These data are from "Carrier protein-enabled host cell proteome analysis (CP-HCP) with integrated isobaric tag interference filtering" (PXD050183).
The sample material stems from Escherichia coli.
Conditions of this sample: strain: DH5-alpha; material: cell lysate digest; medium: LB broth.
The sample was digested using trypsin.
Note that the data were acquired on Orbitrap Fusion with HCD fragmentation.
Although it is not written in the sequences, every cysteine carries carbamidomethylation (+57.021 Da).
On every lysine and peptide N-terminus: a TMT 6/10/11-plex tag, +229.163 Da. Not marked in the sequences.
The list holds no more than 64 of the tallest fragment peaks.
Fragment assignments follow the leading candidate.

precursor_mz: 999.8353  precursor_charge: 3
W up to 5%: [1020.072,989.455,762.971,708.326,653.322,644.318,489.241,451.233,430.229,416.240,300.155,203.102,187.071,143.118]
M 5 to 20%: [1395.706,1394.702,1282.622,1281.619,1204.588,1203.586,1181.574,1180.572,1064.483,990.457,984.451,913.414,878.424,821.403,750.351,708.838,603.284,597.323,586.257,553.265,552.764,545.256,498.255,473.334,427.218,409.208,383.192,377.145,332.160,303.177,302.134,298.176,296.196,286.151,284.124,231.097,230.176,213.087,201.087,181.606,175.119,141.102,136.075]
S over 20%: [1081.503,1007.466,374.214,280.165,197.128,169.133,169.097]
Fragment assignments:
136.075 Imm-Y
175.119 y1
280.165 internal PVT-H2O
284.124 internal GEP
286.151 y2-NH3
298.176 internal PVT
300.155 internal LGE
302.134 internal TEA
303.177 y2
332.160 internal PAY
374.214 y3
377.145 internal FND
383.192 internal GEPV
427.218 internal EPVT
489.241 y4
498.255 internal PVTEA
586.257 y5-NH3
597.323 internal PVTEAV
603.284 y5
750.351 y6
913.414 y7
984.451 y8
1064.483 y9-NH3
1081.503 y9
1180.572 y10
1181.574 y10 M+1
1281.619 y11
1282.622 y11 M+1
1394.702 y12
1395.706 y12 M+1
Call: AEDYLGEPVTEAVITVPAYFNDAQR 90%
PTMs: only the fixed ones
Chemical formula: C132[13C]4H206N31[15N]O44
Precursor error: -4.3 ppm
Intensity explained: 56%
Backbone bonds with an ion: 12 of 24
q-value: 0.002
Taxon: Escherichia coli
Peptide ends: one end was not made by the enzyme
Residues whose order the peaks leave open: A1-V13